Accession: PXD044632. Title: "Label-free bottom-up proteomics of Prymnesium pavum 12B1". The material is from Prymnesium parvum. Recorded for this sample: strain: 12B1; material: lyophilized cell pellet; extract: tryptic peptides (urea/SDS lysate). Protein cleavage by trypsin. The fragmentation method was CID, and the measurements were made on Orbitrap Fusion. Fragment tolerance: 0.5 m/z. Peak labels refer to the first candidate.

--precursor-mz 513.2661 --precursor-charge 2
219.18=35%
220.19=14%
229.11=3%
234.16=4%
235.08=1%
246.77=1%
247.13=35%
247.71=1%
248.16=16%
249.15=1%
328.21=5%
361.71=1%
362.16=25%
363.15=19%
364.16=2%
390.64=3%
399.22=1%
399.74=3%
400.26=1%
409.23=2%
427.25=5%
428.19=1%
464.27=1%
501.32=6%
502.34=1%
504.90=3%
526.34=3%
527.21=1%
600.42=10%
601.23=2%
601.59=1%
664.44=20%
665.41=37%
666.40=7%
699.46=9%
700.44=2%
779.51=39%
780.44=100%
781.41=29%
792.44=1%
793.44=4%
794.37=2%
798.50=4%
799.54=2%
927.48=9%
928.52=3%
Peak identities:
| m/z | ion |
|---|---|
| 779.51 | y7 |
| 219.18 | a2 |
| 247.13 | b2 |
| 362.16 | b3 |
| 664.44 | y6 |
| 234.16 | y2 |
| 229.11 | b2-H2O |
| 792.44 | b7 |
Peptide candidates: {"VFDPYGLSK": "90%"}
Modified residues: none
Chemical formula: C49H72N10O14
Monoisotopic mass: 1024.5229 Da
Share of listed intensity explained: 34%
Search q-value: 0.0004
Protein match: Uncharacterized protein (AB1Y20_000587, A0AB34K9H1)
Species: Prymnesium parvum
Neutral mass: 1024.518 Da